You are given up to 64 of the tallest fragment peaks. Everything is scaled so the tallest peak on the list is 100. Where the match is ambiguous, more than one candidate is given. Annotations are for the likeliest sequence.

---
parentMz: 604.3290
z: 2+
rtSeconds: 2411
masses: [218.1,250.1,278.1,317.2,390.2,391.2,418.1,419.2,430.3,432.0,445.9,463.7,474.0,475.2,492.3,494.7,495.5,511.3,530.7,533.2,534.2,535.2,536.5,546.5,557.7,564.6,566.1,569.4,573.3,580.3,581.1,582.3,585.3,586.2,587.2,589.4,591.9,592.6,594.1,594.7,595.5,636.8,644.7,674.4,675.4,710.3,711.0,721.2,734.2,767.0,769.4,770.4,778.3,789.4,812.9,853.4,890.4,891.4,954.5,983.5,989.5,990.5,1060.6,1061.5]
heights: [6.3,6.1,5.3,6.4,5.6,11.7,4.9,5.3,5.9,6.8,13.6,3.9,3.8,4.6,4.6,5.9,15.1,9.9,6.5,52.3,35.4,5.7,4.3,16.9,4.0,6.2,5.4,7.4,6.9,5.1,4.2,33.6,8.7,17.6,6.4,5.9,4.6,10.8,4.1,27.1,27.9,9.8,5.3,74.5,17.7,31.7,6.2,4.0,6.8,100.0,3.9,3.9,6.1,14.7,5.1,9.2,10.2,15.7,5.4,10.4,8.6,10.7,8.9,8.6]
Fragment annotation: 218.1 y2, 317.2 y3, 391.2 a4, 419.2 b4, 430.3 y4, 463.7 y8²⁺, 492.3 y9²⁺, 595.5 p-H2O²⁺, 674.4 y6, 675.4 y6+i, 778.3 b7, 789.4 y7, 891.4 b8, 983.5 y9, 990.5 b9, 1061.5 b10
Peptide: [-17.0265]-QLGHDPFIVAK
How sure: confident
Formula: C57H86N14O15; Theoretical neutral mass: 1206.6397 Da; Error: +3.1 ppm; Cleavages seen: 8 of 10; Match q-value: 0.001; Neutral mass: 1206.643 Da

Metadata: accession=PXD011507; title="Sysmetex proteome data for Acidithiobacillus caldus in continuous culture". The sample was taken from Acidithiobacillus caldus. Reference proteome of the acidophilic sulfur-oxidising bacterium Acidithiobacillus caldus grown axenically in continuous culture, part of a biomining project studying planktonic and biofilm cells of single and mixed acidophile cultures on chalcopyrite. Sample conditions: strain: DSM 8584; genome: GCF_000175575.2; setting: axenic continuous culture, 38 °C; medium: Mackintosh basal salt medium with 5 mM potassium tetrathionate, pH 2.0. Enzyme used for proteolysis: trypsin. How were the spectra acquired? On LTQ Orbitrap Elite, using CID. Fragment masses are of low resolution, good to about 0.5 m/z.